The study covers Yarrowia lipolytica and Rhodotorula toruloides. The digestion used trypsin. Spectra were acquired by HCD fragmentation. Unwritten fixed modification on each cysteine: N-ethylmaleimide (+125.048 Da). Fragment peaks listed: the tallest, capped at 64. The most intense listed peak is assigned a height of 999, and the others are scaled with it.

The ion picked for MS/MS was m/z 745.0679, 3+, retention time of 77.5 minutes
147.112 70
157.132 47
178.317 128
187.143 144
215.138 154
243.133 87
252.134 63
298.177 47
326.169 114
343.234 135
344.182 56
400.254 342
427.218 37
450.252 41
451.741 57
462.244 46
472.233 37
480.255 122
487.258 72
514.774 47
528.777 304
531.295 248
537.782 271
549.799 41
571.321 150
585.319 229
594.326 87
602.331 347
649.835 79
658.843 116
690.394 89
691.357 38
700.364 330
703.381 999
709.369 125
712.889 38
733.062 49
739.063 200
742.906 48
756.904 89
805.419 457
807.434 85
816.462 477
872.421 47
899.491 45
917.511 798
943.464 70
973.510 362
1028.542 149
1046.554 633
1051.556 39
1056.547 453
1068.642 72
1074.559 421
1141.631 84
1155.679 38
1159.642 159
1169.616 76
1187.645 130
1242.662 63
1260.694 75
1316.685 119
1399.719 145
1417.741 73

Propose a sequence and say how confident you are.
LAASHPLDPATLETITAMGPVK
Confidence: near certain, 99%

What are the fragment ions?
y(1) = 147.112, y(3) = 343.234, y(4) = 400.254, y(5) = 531.295, y(6) = 602.331, y(7) = 703.381, y(8) = 816.462, y(9) = 917.511, y(10) = 1046.554, y(11) = 1159.642, y(12) = 1260.694, b(5) = 480.255, b(7) = 690.394, b(8) = 805.419, b(9)++ = 451.741, b(10) = 973.510, b(10)++ = 487.258, b(11) = 1074.559, b(11)++ = 537.782, b(12) = 1187.645, b(12)++ = 594.326, b(13) = 1316.685, b(13)++ = 658.843, b(14) = 1417.741, b(14)++ = 709.369, y(9)-H2O++ = 450.252, y(10)-H2O = 1028.542, y(10)-H2O++ = 514.774, y(11)-H2O = 1141.631, y(11)-H2O++ = 571.321, y(12)-H2O = 1242.662, y(21)-H2O++ = 1051.556, b(5)-H2O = 462.244, b(11)-H2O = 1056.547, b(11)-H2O++ = 528.777, b(12)-H2O++ = 585.319, b(13)-H2O++ = 649.835, b(14)-H2O = 1399.719, b(14)-H2O++ = 700.364, b(15)-H2O++ = 756.904, b(16)-H2O++ = 807.434, a(2) = 157.132, prec-H2O+++ = 739.063, int TL-CO = 187.143, int TL = 215.138, int LE = 243.133, int PLD = 326.169, int TLE = 344.182

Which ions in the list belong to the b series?
b5, b7, b8, b9, b10, b11, b12, b13 and b14.

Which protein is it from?
RHTO0S18e03048g1_1 (RHTO0S_18e03048g, A0A061BKW3, Rhodotorula toruloides), residues 57 to 78 (shared; other genes: 1).